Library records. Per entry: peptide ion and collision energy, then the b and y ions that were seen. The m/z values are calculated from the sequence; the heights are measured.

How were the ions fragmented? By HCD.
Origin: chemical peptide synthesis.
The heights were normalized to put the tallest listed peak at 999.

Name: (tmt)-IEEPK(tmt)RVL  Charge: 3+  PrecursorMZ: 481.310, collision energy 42
[132.102,100] [y1+] [231.170,160] [y2+] [343.254,490] [b1+] [387.271,90] [y3+]
[421.295,729] [y5++] [472.297,999] [b2+] [485.816,240] [y6++] [528.329,480] [b5++]
[550.337,280] [y7++] [601.339,809] [b3+] [841.582,70] [y5+] [1099.667,60] [y7+]

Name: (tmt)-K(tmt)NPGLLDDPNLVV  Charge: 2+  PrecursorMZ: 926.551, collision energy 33
[217.155,10] [y2+] [541.360,90] [b6++] [587.428,50] [b1+] [598.874,270] [b7++]
[656.387,999] [b8++] [701.471,100] [b2+] [704.914,80] [b9++] [761.935,759] [b10++]
[818.477,430] [b11++] [855.545,10] [b4+] [868.011,140] [b12++] [968.629,50] [b5+]
[1081.713,30] [b6+] [1196.740,40] [b7+] [1311.767,110] [b8+]

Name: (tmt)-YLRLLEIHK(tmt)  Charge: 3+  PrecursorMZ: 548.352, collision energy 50
[257.171,313] [y2++] [331.713,265] [b3++] [376.276,999] [y1+] [388.255,48] [b4++]
[393.234,782] [b1+] [444.797,36] [b5++] [506.318,409] [b2+] [509.318,180] [b6++]
[513.335,505] [y2+] [626.419,108] [y3+] [662.419,108] [b3+] [755.461,48] [y4+]
[775.503,36] [b4+] [888.587,48] [b5+] [1017.629,241] [b6+] [1130.714,36] [b7+]

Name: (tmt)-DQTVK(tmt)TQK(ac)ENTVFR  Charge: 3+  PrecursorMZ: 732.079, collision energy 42
[175.119,999] [y1+] [322.187,220] [y2+] [345.197,959] [b1+] [421.256,120] [y3+]
[473.256,340] [b2+] [515.818,310] [b5++] [522.303,110] [y4+] [566.342,110] [b6++]
[574.303,360] [b3+] [630.372,230] [b7++] [636.346,230] [y5+] [673.372,200] [b4+]
[715.424,140] [b8++] [761.433,50] [y10++] [765.389,80] [y6+] [779.946,130] [b9++]
[810.967,30] [y11++] [836.967,150] [b10++] [861.491,40] [y12++] [887.491,50] [b11++]
[925.520,80] [y13++] [935.495,90] [y7+] [1010.559,60] [b13++] [1063.553,70] [y8+]
[1164.601,150] [y9+] [1259.736,10] [b7+] [1521.859,20] [y10+]

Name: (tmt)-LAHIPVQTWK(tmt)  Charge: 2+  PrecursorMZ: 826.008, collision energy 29
[343.254,138] [b1+] [376.276,123] [y1+] [414.291,230] [b2+] [551.350,553] [b3+]
[562.355,61] [y2+] [663.403,108] [y3+] [664.434,538] [b4+] [791.461,61] [y4+]
[860.556,31] [b6+] [890.530,31] [y5+] [987.582,999] [y6+] [1100.667,123] [y7+]
[1237.725,92] [y8+] [1308.763,61] [y9+]

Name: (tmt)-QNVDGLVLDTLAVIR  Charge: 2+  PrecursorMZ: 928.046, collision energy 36
[175.119,320] [y1+] [288.203,60] [y2+] [358.229,390] [b1+] [387.271,40] [y3+]
[458.309,60] [y4+] [472.272,320] [b2+] [571.340,170] [b3+] [672.440,999] [y6+]
[686.367,669] [b4+] [743.389,150] [b5+] [787.467,80] [y7+] [856.473,360] [b6+]
[900.551,140] [y8+] [955.541,380] [b7+] [999.620,140] [y9+] [1068.625,90] [b8+]
[1112.704,60] [y10+] [1169.725,829] [y11+] [1183.652,350] [b9+] [1284.752,330] [y12+]
[1383.821,130] [y13+] [1397.784,40] [b11+] [1468.821,80] [b12+] [1497.864,290] [y14+]
[1567.889,40] [b13+]

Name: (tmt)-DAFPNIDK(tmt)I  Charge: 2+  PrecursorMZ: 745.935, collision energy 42
[345.197,899] [b1+] [416.234,999] [b2+] [464.787,10] [y6++] [489.360,659] [y2+]
[563.303,649] [b3+] [604.387,180] [y3+] [660.355,40] [b4+] [680.387,30] [b8++]
[717.471,80] [y4+] [774.398,150] [b5+] [831.514,50] [y5+] [887.482,40] [b6+]
[928.567,300] [y6+] [1002.509,100] [b7+] [1075.635,30] [y7+] [1146.672,30] [y8+]

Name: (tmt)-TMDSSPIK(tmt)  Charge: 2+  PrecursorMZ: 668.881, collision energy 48
[331.218,589] [b1+] [376.276,859] [y1+] [462.258,190] [b2+] [489.360,120] [y2+]
[577.285,999] [b3+] [586.413,470] [y3+] [664.317,290] [b4+] [673.445,60] [y4+]
[751.349,190] [b5+] [760.477,90] [y5+] [848.402,20] [b6+] [875.504,20] [y6+]
[961.486,20] [b7+] [1006.544,10] [y7+]

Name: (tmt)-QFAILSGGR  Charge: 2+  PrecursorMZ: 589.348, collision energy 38
[175.119,559] [y1+] [232.140,70] [y2+] [289.162,150] [y3+] [358.229,939] [b1+]
[376.194,220] [y4+] [489.278,210] [y5+] [505.297,440] [b2+] [576.334,999] [b3+]
[602.362,170] [y6+] [673.399,270] [y7+] [689.418,819] [b4+] [802.502,260] [b5+]
[820.468,490] [y8+] [889.534,110] [b6+] [946.556,30] [b7+]